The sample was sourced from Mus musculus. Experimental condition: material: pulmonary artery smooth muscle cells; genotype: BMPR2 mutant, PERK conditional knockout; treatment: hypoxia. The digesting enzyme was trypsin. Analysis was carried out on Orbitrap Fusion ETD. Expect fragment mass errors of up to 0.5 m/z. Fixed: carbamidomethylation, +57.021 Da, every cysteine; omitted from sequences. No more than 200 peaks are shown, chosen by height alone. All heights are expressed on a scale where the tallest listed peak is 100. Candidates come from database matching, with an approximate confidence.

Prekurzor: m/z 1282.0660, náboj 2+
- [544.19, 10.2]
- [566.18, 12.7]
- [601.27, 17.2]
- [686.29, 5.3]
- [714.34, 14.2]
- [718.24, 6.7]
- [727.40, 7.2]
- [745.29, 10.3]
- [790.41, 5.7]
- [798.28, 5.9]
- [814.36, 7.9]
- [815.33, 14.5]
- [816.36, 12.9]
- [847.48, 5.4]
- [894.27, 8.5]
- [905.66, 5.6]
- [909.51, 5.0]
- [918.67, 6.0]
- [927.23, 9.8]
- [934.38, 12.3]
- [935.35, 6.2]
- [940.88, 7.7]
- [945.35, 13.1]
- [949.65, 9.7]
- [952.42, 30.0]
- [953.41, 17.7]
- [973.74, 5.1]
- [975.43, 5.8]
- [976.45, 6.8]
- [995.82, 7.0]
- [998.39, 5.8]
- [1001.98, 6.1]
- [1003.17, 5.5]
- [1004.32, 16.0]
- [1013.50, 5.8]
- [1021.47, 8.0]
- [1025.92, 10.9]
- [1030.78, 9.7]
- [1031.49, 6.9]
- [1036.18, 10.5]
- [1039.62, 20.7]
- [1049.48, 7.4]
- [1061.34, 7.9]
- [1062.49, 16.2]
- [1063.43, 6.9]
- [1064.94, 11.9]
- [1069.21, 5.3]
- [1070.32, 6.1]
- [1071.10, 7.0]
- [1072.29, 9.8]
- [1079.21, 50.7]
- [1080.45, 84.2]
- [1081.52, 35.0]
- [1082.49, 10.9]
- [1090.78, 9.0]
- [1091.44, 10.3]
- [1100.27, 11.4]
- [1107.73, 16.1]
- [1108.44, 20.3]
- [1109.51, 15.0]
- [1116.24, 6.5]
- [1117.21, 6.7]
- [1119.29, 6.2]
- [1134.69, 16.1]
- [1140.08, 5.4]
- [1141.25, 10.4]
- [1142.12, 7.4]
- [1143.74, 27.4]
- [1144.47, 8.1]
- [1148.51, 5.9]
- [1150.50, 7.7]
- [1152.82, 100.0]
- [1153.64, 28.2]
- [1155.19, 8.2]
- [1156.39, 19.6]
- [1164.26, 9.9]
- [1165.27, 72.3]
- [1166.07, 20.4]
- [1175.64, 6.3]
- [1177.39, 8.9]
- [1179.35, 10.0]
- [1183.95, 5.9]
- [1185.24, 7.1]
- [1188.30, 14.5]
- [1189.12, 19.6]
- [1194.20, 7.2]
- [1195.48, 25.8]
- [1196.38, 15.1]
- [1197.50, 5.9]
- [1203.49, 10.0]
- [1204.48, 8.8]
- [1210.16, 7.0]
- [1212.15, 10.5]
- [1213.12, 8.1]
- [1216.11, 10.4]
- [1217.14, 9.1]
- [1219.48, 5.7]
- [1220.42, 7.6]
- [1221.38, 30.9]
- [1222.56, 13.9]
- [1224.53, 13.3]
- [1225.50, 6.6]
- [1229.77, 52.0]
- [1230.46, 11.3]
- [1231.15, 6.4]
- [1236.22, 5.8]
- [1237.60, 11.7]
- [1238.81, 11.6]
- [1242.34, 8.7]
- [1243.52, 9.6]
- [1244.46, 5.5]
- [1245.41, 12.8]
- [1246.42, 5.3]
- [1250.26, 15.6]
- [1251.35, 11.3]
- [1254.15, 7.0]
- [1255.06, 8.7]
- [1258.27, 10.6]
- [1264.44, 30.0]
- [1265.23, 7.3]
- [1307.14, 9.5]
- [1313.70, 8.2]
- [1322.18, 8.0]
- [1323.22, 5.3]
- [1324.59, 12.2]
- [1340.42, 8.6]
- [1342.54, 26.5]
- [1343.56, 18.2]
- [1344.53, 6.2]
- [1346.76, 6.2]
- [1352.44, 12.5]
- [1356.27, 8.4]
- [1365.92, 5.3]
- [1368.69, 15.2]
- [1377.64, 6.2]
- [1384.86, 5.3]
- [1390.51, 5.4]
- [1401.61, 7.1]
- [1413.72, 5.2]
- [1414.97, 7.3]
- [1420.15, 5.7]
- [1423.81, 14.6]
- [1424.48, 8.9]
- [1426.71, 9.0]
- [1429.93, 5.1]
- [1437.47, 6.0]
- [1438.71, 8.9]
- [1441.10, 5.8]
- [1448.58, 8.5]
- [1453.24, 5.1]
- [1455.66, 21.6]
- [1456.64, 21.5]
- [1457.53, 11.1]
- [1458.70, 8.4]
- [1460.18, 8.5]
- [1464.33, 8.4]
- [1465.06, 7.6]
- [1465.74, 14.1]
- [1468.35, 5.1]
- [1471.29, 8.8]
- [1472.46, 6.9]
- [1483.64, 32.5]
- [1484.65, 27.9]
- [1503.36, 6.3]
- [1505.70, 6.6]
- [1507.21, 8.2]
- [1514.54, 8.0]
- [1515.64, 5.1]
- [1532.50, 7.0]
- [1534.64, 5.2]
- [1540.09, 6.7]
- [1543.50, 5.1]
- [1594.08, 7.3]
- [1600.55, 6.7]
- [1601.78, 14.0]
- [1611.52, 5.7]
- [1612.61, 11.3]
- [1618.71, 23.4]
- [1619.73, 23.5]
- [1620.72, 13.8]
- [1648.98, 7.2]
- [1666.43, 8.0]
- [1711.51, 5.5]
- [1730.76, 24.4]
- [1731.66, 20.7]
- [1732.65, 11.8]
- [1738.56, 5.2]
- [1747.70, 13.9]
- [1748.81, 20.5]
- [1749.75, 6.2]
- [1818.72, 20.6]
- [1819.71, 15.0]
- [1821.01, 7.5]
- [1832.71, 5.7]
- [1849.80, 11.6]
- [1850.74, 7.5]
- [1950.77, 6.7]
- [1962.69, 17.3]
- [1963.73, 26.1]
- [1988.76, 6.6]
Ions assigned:
544.19 y5+
601.27 y6+
714.34 y7+
745.29 b8+
798.28 b9-H2O+
815.33 y8+
927.23 b10-H2O+
934.38 y9-H2O+
945.35 b10+
952.42 y9+
953.41 y9+ 13C
975.43 y17++
1039.62 y19++
1062.49 y10-H2O+
1079.21 b20++
1080.45 y10+
1081.52 y10+ 13C
1108.44 b11+
1109.51 b11+ 13C
1152.82 y21++
1165.27 b22++
1195.48 y11+
1196.38 y11+ 13C
1203.49 b12-H2O+
1204.48 b12-H2O+ 13C
1221.38 b12+
1222.56 b12+ 13C
1229.77 b23++
1324.59 y12-H2O+
1342.54 y12+
1343.56 y12+ 13C
1455.66 y13+
1456.64 y13+ 13C
1483.64 b14+
1484.65 b14+ 13C
1618.71 y14+
1619.73 y14+ 13C
1730.76 b16-H2O+ or y15-NH3+
1747.70 y15+
1748.81 b16+
1749.75 b16+ 13C
1818.72 y16+
1819.71 y16+ 13C
1832.71 b17-NH3+
1849.80 b17+
1850.74 b17+ 13C
1988.76 y18-H2O+
ID: MGAPEAGMAEYLFDKHTLGHGDES, near certain
Formula: C110H163N29O38S2 | Mass error: +0.8 ppm | Bonds covered: 18 of 23 | From protein: Ferritin heavy chain (Fth1, P09528) | Organism: Mus musculus | Measured neutral mass: 2562.117 Da